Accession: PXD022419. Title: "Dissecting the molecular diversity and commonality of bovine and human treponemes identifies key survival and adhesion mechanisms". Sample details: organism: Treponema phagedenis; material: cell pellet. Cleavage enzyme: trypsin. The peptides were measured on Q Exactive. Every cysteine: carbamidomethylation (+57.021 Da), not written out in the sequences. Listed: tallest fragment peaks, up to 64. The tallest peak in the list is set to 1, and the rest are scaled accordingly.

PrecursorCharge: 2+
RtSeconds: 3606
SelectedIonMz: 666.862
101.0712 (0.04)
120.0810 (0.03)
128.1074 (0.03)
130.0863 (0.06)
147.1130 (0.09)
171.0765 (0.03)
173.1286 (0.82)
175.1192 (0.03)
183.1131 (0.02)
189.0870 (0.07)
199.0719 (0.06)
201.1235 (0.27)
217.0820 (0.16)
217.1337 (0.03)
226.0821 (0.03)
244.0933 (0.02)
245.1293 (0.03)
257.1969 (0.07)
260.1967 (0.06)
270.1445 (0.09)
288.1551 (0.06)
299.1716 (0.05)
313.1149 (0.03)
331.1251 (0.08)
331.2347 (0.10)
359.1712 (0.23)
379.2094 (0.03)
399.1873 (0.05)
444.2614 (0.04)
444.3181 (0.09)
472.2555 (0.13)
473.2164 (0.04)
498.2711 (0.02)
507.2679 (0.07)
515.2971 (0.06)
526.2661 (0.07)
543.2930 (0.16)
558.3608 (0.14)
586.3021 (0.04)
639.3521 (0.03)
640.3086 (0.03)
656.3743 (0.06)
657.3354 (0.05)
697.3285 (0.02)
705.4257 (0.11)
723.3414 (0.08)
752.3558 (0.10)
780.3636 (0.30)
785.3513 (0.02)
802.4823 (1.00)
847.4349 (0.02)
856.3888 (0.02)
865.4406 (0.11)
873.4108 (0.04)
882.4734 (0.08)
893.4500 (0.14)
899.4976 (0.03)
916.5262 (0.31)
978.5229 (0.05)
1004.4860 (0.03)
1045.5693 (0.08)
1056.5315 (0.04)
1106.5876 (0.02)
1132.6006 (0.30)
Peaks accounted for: imm F 120.08 | y(1)-NH3 130.09 | y(1) 147.11 | a(2) 173.13 | b(2)-H2O 183.11 | internal SE-CO 189.09 | internal SE-H2O 199.07 | b(2) 201.12 | internal SE 217.08 | internal PF-CO 217.13 | internal EN-H2O 226.08 | internal EN 244.09 | internal PF 245.13 | y(2) 260.20 | b(3)-H2O 270.14 | b(3) 288.16 | internal NLA 299.17 | internal SEN-H2O 313.11 | internal SEN 331.13 | y(3) 331.23 | internal NPF 359.17 | b(4)-H2O 399.19 | y(4) 444.32 | internal PFNL 472.26 | internal NPFN 473.22 | internal PFNLA 543.29 | y(5) 558.36 | internal PFNLAL 656.37 | y(6) 705.43 | y(7) 802.48 | y(8)-NH3 899.50 | y(8) 916.53 | y(9) 1045.57 | y(10) 1132.60
Match: SLSENPFNLALK (very strong, 99%)
Modified residues: none
Calculated mass: 1331.7085 Da
Explained intensity: 74%
Protein match: mannose-6-phosphate isomerase (manA, A0AAE6M811)
Residues: 220-231
Neutral mass: 1331.709 Da
Residues whose order the peaks leave open: S1-L2